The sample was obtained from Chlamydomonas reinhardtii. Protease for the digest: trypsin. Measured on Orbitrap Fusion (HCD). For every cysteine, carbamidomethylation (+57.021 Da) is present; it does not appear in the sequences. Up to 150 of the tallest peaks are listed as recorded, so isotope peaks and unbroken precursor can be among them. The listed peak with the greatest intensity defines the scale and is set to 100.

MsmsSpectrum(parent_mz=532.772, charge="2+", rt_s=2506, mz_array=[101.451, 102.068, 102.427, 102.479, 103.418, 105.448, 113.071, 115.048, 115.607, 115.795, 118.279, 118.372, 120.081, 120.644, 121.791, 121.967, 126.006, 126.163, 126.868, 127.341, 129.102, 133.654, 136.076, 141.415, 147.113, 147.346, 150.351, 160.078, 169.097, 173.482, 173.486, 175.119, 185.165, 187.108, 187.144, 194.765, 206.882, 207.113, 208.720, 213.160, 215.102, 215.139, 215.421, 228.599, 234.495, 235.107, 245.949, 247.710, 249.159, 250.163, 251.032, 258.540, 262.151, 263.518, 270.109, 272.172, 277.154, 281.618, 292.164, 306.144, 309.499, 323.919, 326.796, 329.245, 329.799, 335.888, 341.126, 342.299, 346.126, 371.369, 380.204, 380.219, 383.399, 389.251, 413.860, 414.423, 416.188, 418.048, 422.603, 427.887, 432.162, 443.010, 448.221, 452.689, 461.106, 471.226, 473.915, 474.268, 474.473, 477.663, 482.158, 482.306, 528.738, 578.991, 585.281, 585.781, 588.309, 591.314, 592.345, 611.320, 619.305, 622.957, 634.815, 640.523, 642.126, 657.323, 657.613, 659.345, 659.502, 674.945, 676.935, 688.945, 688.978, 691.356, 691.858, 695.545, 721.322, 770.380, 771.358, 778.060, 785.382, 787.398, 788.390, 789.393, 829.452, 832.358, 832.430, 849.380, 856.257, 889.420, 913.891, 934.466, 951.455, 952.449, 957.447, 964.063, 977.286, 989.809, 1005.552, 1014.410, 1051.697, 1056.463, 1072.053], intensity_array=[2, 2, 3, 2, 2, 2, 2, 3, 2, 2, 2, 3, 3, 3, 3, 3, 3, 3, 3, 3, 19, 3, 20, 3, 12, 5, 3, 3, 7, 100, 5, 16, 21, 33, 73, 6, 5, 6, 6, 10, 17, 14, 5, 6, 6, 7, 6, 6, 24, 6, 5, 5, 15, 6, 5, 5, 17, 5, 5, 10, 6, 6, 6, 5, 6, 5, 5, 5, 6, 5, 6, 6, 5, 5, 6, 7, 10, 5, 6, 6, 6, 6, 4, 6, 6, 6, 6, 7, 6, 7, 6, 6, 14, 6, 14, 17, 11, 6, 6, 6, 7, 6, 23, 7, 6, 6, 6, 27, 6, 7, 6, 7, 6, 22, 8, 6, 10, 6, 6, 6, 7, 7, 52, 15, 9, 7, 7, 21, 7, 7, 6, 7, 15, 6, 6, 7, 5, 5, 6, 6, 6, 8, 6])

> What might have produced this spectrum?
IYEANGELR [99%]

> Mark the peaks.
ion	m/z
y1 +R	175.119
y4 +GEL	474.268
y5 +N	588.309
y6 +A	659.345
y7 +E	788.390
y8 +Y	951.455
b2 +IY	277.154
y7-H2O	770.380
y7-NH3	771.358
a2	249.159
imm(Y)	136.076
a2 iso1	250.163
y7 iso1	789.393

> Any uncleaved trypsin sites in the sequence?
Zero missed sites.

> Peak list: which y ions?
y1, y4, y5, y6, y7 and y8.